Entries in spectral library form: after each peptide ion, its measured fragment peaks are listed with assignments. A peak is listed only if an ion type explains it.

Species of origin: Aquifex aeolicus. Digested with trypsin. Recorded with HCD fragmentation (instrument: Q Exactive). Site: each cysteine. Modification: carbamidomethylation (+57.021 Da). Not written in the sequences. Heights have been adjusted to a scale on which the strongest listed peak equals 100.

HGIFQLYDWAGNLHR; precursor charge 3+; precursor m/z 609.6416
159.092	96	Imm-W
175.119	24	y(1)+
195.088	19	b(2)+
274.118	9	int. DW-CO
279.098	15	int. YD
290.160	6	b(3)-H2O+
292.154	12	b(5)++
295.151	6	y(2)-NH3+
298.666	7	y(5)++
302.113	6	int. DW
308.172	21	b(3)+
312.178	17	y(2)+
334.185	8	y(6)++
392.181	6	int. LYD
418.712	11	y(7)-NH3++
425.264	9	y(3)+
455.241	26	b(4)+
539.304	9	y(4)+
555.302	6	a(5)+
579.302	8	y(5)-NH3+
583.299	75	b(5)+
596.326	100	y(5)+
650.339	6	y(6)-NH3+
667.364	90	y(6)+
678.377	5	b(6)-H2O+
679.358	8	b(6)-NH3+
696.383	72	b(6)+
836.424	24	y(7)-NH3+
853.442	49	y(7)+
859.441	12	b(7)+
968.470	66	y(8)+
974.472	59	b(8)+
1131.533	23	y(9)+
1244.618	5	y(10)+
Confidence: 99%

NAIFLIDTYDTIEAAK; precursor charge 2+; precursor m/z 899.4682
157.133	2	int. AI-CO
158.092	25	a(2)+
185.128	4	int. AI
186.087	58	b(2)+
199.180	4	int. LI-CO
218.149	5	y(2)+
227.175	3	int. LI
233.164	14	int. IF-CO
261.159	21	int. IF
271.176	12	a(3)+
281.160	7	b(3)-H2O+
282.144	9	b(3)-NH3+
289.186	8	y(3)+
299.171	100	b(3)+
332.196	4	int. AIF
374.242	8	int. IFL
380.145	3	int. DTY
400.217	4	y(4)-H2O+
418.230	18	y(4)+
429.214	7	b(4)-NH3+
446.239	41	b(4)+
489.272	2	int. FLID
542.298	8	b(5)-NH3+
559.323	17	b(5)+
632.361	14	y(6)+
747.388	12	y(7)+
910.451	13	y(8)+
1011.498	20	y(9)+
1126.525	61	y(10)+
1221.609	5	y(11)-H2O+
1222.585	4	y(11)-NH3+
1239.609	49	y(11)+
1352.693	31	y(12)+
1499.759	45	y(13)+
1612.852	3	y(14)+
Confidence: 99%

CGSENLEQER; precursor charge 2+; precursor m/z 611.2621
175.118	46	y(1)+
218.059	46	b(2)+
305.091	42	b(3)+
432.217	42	y(3)+
561.261	100	y(4)+
602.755	26	p-NH3++
674.348	50	y(5)+
788.387	58	y(6)+
917.427	47	y(7)+
1004.460	51	y(8)+
1061.493	45	y(9)+
Confidence: 99%

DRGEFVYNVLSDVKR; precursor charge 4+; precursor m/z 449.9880
175.119	18	y(1)+
186.124	34	int. NV-CO
201.644	10	y(3)++
214.119	16	int. NV
250.119	4	int. YN-CO
255.110	5	b(2)-NH3+
272.136	4	b(2)+
278.114	44	int. YN
302.675	10	y(5)++
303.214	7	y(2)+
327.204	3	int. NVL
359.216	20	y(6)++
377.182	12	int. VYN
402.283	17	y(3)+
408.750	9	y(7)++
430.205	11	a(4)+
457.260	6	y(8)-NH3++
458.200	57	b(4)+
465.772	18	y(8)++
490.243	3	int. RGEF
517.308	12	y(4)+
538.794	4	y(9)-NH3++
547.304	19	y(9)++
577.273	25	a(5)+
586.330	4	y(5)-H2O+
604.343	73	y(5)+
605.266	100	b(5)+
676.341	29	a(6)+
704.336	57	b(6)+
717.425	83	y(6)+
816.495	22	y(7)+
839.409	3	a(7)+
867.401	6	b(7)+
913.509	4	y(8)-NH3+
930.537	8	y(8)+
981.445	5	b(8)+
Confidence: 99%

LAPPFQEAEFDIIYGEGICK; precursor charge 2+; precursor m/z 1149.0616
169.097	2	int. AP
290.115	1	y(2)-NH3+
307.143	14	y(2)+
342.178	5	int. PPF
373.185	2	int. PFQ
407.155	2	int. YGEG
470.238	6	int. PPFQ
477.248	9	y(4)+
599.283	6	int. PPFQE
606.287	3	y(5)+
654.356	2	b(6)+
663.310	13	y(6)+
670.321	3	int. PPFQEA
783.392	2	b(7)+
826.377	12	y(7)+
939.454	7	y(8)+
1008.475	2	y(17)++
1047.993	2	y(18)-H2O++
1048.494	5	y(18)-NH3++
1052.544	5	y(9)+
1057.001	100	y(18)++
1167.564	3	y(10)+
1314.643	3	y(11)+
1315.647	4	y(11)+ isotope
1443.686	4	y(12)+
1514.718	5	y(13)+
1643.774	4	y(14)+
2015.944	5	y(17)+
Confidence: 99%